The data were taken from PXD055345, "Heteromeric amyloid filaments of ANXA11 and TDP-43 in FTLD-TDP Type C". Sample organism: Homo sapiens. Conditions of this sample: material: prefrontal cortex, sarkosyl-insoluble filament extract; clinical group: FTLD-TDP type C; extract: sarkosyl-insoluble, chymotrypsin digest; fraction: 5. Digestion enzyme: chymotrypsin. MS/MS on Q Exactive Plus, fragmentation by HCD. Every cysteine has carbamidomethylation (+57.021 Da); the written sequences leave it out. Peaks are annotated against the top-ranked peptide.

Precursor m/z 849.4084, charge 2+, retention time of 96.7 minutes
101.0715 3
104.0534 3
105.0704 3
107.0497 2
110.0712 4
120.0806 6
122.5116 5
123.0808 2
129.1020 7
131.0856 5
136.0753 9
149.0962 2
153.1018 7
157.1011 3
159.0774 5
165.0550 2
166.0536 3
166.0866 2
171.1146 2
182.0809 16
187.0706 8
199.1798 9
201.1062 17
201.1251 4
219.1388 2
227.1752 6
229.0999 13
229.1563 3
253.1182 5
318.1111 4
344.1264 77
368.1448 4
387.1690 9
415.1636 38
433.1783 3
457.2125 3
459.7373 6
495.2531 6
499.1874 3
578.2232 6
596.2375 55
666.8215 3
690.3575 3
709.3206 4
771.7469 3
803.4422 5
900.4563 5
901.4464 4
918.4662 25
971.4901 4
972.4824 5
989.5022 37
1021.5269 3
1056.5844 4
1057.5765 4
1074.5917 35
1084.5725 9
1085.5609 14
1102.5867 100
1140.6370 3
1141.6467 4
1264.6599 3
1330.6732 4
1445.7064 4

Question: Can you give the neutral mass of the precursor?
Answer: The calculation (m/z − 1.00728) × 2 returns 1696.802 Da.

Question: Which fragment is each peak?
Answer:
mz,ion
182.0809,y1
253.1182,y2
368.1448,y3
499.1874,y4
596.2375,y5
709.3206,y6
690.3575,b5
803.4422,b6
918.4662,b7
459.7373,b7++
989.5022,b8
495.2531,b8++
1102.5867,b9
1330.6732,b11
1445.7064,b12
578.2232,y5-H2O
900.4563,b7-H2O
901.4464,b7-NH3
971.4901,b8-H2O
972.4824,b8-NH3
1084.5725,b9-H2O
1085.5609,b9-NH3
101.0715,a1
1074.5917,a9
159.0774,DA-CO internal
187.0706,DA internal
199.1798,LL-CO internal
201.1062,PM-CO internal
227.1752,LL internal
229.0999,PM internal
318.1111,MDA internal
344.1264,PMD internal
415.1636,PMDA internal
457.2125,LPMD internal
104.0534,Imm-M
136.0753,Imm-Y

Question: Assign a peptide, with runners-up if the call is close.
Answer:
1. QYRELLDALPMDAY | very strong

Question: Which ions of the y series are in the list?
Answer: y1, y2, y3, y4, y5 and y6.